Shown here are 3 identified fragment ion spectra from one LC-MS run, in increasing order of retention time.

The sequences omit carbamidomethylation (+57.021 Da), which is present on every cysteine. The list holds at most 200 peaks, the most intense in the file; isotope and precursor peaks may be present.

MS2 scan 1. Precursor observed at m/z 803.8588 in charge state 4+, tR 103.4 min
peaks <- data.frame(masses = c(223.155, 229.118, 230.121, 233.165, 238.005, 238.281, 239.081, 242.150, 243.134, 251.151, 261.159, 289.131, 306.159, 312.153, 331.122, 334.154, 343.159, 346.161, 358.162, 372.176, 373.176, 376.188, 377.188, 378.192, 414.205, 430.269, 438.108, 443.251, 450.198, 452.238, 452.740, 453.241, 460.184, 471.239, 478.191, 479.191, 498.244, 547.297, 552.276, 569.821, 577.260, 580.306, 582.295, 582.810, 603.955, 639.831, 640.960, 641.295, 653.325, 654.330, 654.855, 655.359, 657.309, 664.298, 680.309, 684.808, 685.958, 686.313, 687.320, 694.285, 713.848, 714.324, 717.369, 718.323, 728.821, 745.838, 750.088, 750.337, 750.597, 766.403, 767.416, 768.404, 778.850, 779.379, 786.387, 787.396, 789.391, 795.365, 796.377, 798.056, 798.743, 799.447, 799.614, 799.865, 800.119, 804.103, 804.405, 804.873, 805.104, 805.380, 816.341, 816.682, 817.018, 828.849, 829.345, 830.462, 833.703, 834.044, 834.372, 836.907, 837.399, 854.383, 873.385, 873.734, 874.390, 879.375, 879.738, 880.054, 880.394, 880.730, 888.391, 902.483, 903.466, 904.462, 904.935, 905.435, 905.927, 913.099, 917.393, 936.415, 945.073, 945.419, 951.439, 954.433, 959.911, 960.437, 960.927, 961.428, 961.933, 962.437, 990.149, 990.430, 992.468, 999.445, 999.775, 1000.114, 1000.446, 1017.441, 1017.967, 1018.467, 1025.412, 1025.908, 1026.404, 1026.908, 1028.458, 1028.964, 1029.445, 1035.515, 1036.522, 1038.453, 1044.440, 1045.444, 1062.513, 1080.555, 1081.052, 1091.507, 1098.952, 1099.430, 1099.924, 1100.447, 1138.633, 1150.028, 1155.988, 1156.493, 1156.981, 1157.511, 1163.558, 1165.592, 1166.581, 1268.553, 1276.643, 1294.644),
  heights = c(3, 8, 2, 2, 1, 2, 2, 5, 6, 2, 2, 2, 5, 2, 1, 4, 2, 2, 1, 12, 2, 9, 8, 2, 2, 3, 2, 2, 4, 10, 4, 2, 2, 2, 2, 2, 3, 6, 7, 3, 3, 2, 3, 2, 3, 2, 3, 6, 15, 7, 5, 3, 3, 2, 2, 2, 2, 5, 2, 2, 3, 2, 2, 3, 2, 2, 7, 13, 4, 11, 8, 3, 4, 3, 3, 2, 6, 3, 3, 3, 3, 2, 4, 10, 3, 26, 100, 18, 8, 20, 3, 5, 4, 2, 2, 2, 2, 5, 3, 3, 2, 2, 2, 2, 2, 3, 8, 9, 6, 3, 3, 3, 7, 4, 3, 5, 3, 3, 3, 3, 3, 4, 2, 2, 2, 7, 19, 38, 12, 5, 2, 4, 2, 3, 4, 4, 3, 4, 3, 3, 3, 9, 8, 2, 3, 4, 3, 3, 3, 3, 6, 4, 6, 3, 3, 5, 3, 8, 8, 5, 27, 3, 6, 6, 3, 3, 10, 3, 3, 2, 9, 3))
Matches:
* TDGGFVHSDGAISCHDMFDFLHLTGGGYAK (prob. 90%)
Modifications: only the fixed ones | Chemical formula: C141H202N38O45S2 | Error: -2.1 ppm
Annotation: 242.15 is internal-GAI; 331.12 is b4; 376.19 is internal-DFL; 450.20 is a5; 452.24 is y9^2; 452.74 is y9^2 13C; 453.24 is y9^2 13C2; 460.18 is b5-18; 471.24 is internal-FVHS; 478.19 is b5; 552.28 is y6; 577.26 is b6; 639.83 is y12^2; 653.33 is y7; 654.33 is y7 13C; 714.32 is b7; 766.40 is y8; 799.61 is precursor-17^4; 799.87 is precursor-17^4 13C; 800.12 is precursor-17^4 13C2; 816.34 is b22^3; 816.68 is b22^3 13C; 817.02 is b22^3 13C2; 828.85 is b16^2; 829.35 is b16^2 13C; 833.70 is y23^3; 834.04 is y23^3 13C; 834.37 is y23^3 13C2; 903.47 is y9; 904.46 is y9 13C; 904.94 is y16^2; 905.44 is y16^2 13C; 961.43 is y26^3; 999.45 is y28^3; 999.78 is y28^3 13C; 1000.11 is y28^3 13C2; 1000.45 is y28^3 13C3; 1025.41 is b19^2; 1028.46 is y18^2; 1028.96 is y18^2 13C; 1044.44 is b11; 1045.44 is b11 13C; 1098.95 is b20^2; 1157.51 is b12

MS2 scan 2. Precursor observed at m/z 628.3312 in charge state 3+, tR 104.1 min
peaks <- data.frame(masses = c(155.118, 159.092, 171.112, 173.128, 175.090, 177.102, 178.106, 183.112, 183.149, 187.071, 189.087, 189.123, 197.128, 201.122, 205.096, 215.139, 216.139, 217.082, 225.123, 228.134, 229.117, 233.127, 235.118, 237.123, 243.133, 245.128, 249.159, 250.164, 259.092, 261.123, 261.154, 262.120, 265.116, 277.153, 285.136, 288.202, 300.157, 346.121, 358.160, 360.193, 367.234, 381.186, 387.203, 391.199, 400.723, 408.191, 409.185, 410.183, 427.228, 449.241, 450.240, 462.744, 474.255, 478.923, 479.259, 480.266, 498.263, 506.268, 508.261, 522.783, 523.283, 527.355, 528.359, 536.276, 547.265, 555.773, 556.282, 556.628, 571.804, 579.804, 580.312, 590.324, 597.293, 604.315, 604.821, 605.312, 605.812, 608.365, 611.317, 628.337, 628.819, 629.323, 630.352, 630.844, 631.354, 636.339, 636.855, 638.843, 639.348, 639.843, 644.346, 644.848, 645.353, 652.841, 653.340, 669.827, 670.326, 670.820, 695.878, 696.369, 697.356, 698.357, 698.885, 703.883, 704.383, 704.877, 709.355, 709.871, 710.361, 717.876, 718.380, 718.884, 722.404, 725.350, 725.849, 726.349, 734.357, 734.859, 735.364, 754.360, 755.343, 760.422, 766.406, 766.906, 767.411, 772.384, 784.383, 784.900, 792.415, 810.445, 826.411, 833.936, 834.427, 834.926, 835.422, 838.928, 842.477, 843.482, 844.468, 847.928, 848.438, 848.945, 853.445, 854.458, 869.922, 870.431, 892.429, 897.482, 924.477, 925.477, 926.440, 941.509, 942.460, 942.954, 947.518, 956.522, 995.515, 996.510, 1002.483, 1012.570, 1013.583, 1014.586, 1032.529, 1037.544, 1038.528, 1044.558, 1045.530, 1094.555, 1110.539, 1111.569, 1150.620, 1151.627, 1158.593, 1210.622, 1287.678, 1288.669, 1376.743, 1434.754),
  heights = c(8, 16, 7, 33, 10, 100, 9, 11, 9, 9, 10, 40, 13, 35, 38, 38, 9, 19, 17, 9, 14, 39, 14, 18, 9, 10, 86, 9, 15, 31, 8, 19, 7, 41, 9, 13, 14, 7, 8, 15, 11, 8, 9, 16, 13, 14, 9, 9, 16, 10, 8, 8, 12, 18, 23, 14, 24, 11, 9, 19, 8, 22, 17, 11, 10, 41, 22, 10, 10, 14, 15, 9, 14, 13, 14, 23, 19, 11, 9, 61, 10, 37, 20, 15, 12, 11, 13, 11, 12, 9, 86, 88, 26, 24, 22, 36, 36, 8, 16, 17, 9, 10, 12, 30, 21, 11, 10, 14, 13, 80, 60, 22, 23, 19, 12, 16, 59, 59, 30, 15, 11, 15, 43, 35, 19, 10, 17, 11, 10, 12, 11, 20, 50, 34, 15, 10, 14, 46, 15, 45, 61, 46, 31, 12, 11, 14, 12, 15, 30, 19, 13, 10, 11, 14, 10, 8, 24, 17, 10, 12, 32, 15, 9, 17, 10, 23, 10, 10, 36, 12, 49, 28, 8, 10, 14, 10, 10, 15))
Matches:
* YLNPHEGLLLHFPYVA (prob. 99%)
Modifications: none | Chemical formula: C92H131N21O22 | Error: -3.2 ppm
Annotation: 171.11 is y2-18; 189.12 is y2; 249.16 is a2; 250.16 is a2 13C; 277.15 is b2; 300.16 is internal-EGL; 360.19 is internal-PYV; 391.20 is b3; 408.19 is internal-FPY; 449.24 is y4; 628.34 is precursor^3; 644.35 is b11^2; 644.85 is b11^2 13C; 645.35 is b11^2 13C2; 709.36 is b12-17^2; 717.88 is b12^2; 718.38 is b12^2 13C; 718.88 is b12^2 13C2; 754.36 is b6; 766.41 is b13^2; 766.91 is b13^2 13C; 767.41 is b13^2 13C2; 838.93 is b14-18^2; 847.93 is b14^2; 897.48 is b15^2; 1037.54 is b9; 1150.62 is b10; 1151.63 is b10 13C; 1287.68 is b11; 1434.75 is b12

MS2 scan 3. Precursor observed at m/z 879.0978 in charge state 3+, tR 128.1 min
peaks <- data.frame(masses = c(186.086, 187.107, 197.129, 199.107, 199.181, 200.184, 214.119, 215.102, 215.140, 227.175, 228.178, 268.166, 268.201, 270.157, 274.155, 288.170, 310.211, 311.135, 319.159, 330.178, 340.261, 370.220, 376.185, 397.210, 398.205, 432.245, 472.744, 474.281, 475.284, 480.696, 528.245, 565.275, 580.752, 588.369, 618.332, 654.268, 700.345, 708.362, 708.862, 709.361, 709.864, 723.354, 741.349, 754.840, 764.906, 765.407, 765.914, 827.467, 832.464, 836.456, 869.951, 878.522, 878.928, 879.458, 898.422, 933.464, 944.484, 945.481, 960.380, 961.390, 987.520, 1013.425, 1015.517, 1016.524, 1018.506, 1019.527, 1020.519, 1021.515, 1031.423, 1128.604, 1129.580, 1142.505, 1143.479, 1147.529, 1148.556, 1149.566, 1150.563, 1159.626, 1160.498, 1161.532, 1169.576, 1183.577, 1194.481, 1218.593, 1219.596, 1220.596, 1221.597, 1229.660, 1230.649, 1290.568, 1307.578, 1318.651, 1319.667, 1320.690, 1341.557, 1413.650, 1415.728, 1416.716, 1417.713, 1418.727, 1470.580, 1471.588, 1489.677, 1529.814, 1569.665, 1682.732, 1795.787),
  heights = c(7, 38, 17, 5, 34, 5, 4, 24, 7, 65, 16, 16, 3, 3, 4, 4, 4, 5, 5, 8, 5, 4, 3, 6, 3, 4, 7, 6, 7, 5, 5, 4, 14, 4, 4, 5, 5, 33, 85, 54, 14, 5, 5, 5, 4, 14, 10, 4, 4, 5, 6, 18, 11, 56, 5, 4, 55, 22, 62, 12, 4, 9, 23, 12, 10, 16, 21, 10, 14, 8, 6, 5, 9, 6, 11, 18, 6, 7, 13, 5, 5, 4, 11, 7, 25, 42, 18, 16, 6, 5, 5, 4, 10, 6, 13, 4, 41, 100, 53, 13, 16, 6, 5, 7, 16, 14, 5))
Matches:
* ANAGPDTNGSQFFVTLAPTQWLDGK (prob. 90%)
Modifications: none | Chemical formula: C118H175N31O38 | Error: +0.1 ppm
Annotation: 186.09 is b2; 187.11 is y2-17; 319.16 is y3; 432.25 is y4; 472.74 is y8^2; 618.33 is y5; 944.48 is y8; 945.48 is y8 13C; 1013.43 is b11; 1015.52 is y9; 1016.52 is y9 13C; 1128.60 is y10; 1143.48 is b12-17; 1160.50 is b12; 1229.66 is y11; 1307.58 is b13; 1489.68 is b15-18

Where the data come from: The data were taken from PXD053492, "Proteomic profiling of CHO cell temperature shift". Biological source: Cricetulus griseus. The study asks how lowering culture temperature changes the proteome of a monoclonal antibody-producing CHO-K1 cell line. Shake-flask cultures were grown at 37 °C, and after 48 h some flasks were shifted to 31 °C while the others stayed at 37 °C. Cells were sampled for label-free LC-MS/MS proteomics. Experimental condition: strain: CHO-K1 (monoclonal antibody producing); material: cells; medium: SFM-II; treatment: 37 °C (no shift). The proteins were cleaved with trypsin. Instrument used: Orbitrap Eclipse. Fragmentation used: HCD.